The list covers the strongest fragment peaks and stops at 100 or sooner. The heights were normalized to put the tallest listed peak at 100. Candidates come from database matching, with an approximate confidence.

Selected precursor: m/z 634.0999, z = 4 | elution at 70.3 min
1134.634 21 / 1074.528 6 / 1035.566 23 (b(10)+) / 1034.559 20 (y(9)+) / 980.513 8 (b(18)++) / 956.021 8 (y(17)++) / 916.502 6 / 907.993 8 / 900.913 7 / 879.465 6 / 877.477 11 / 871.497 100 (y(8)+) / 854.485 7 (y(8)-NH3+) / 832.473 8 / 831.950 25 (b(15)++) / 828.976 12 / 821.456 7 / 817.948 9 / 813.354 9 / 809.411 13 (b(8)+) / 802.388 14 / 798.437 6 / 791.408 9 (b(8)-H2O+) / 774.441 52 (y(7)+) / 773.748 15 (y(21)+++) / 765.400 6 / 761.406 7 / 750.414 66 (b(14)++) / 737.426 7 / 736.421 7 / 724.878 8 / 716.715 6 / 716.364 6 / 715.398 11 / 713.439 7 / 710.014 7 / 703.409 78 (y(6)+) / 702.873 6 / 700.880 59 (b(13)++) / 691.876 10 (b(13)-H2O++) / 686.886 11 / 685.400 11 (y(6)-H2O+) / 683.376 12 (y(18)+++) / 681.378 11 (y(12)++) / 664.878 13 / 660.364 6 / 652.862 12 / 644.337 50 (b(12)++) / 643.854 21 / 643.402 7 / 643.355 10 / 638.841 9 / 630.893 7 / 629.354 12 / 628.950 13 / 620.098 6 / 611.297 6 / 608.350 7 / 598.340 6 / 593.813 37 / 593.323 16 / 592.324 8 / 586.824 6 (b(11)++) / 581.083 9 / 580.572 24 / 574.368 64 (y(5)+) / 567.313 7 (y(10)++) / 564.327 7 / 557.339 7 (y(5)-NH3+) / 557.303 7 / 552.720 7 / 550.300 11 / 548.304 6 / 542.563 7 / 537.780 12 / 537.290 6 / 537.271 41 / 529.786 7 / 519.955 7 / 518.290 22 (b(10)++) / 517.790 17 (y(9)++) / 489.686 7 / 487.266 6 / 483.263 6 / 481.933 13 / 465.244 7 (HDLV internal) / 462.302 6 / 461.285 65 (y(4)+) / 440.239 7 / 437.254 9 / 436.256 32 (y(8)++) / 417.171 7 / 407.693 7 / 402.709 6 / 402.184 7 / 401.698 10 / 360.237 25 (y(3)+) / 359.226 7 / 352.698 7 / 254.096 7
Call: TLTAVHDAILHDLVYPAEITGKR (99%)
PTMs: none; Elemental formula: C114H185N31O34; Error: +0.2 ppm; Intensity explained: 55%; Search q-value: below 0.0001; Precursor neutral mass: 2532.370 Da; Order taken from the database: T1-L2, T3-V5, D7-A8, G21-R23

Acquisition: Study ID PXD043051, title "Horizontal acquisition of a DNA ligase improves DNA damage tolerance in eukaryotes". The sample was sourced from Adineta vaga. Recorded for this sample: material: whole animal soluble protein extract. Digestion was done with trypsin. Which instrument? timsTOF Pro.